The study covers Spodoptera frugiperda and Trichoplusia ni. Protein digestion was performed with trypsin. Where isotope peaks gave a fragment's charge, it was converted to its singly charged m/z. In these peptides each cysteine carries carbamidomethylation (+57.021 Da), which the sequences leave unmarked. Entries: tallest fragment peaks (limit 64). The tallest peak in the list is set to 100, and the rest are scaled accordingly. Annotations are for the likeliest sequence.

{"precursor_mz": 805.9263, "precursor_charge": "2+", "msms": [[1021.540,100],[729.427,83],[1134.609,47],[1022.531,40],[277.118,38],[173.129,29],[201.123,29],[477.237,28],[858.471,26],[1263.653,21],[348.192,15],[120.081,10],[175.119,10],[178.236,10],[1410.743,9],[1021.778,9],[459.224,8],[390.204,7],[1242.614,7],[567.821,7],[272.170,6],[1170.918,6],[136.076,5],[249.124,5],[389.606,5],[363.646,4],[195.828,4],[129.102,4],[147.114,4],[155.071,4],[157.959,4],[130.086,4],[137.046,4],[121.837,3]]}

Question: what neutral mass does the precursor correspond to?
Taking the proton mass 1.00728 off the m/z and then multiplying by 2 gives 1609.838 Da.

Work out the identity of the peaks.
1021.54 (y8), 729.43 (y6), 1134.61 (y9), 277.12 (FE internal), 173.13 (a2), 201.12 (b2), 477.24 (b4), 858.47 (y7), 1263.65 (y10), 348.19 (b3), 120.08 (imm(F)), 175.12 (y1), 1410.74 (y11), 459.22 (b4-H2O), 390.20 (IFE internal), 567.82 (y9(2+)), 136.08 (imm(Y)), 249.12 (FE-CO internal)

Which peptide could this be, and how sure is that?
SIFEIYEPSELKR, 0.99

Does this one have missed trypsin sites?
Missed cleavage count: 1; located after K12.

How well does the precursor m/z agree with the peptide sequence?
The expected m/z is 805.9249, making the error +1.8 ppm.

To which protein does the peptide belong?
Transcription elongation factor SPT6 (LOC126911992, A0A9R0F0C7, Spodoptera frugiperda), residues 265 to 277 (shared; other genes: 2).